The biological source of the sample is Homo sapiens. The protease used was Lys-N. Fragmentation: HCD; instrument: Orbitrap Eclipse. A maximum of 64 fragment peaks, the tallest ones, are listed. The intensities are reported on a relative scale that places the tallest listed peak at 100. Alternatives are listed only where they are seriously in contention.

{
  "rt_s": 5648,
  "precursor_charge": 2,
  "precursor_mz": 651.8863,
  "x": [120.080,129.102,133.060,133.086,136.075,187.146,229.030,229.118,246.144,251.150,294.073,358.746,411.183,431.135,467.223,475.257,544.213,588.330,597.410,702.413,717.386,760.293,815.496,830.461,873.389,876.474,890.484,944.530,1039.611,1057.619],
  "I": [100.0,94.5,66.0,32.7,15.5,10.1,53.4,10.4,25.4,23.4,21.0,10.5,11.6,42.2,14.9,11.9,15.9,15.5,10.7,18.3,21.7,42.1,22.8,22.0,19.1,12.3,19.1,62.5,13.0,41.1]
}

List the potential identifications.
KVPITYLELLN, 0.99

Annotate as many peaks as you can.
133.060 (y1), 944.530 (b8), 1057.619 (b9), 246.144 (y2), 815.496 (b7), 702.413 (b6), 588.330 (int. PITYL), 136.075 (imm. Y), 1039.611 (b9-H2O), 229.118 (y2-NH3)

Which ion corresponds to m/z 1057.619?
The identity of the m/z 1057.619 peak is b9: the first 9 residues (KVPITYLEL), charge 1+.

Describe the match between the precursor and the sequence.
theoretical_mz=651.8870; error=-1.1 ppm.

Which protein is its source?
Endophilin-B1 (SH3GLB1, Q9Y371), residues 355 to 365.